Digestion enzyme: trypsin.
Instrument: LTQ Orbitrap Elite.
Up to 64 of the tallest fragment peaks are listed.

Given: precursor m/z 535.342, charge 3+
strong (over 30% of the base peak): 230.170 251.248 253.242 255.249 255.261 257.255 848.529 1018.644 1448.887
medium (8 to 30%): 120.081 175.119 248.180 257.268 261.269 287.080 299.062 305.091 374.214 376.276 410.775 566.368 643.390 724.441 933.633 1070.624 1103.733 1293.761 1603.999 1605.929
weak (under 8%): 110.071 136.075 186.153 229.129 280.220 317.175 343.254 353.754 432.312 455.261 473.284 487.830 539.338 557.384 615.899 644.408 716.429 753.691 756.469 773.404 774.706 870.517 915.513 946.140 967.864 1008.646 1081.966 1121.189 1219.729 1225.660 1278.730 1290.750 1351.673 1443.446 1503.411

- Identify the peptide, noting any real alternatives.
  1. [+229.1629]-K[+229.1629]FNLGIVGAAR (near certain)

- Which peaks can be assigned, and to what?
  cleaved tag = 230.17; b5 = 1018.64; b3 = 848.53; y1 = 175.12; F immonium = 120.08; parent = 1604.00; b6^2+ = 566.37; y7 = 643.39; y4 = 374.21; b8^2+ = 644.41; y5 = 473.28; y9 = 870.52; b7^2+ = 615.90; y8 = 756.47; y2-NH3 = 229.13

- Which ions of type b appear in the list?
  b3, b5, b6, b7 and b8.

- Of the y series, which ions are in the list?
  y1, y4, y5, y7, y8 and y9.

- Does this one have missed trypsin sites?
  1 altogether: after K1.

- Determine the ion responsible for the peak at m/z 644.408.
  The m/z 644.408 peak is b8^2+, meaning the first 8 residues (KFNLGIVG), charge 2+.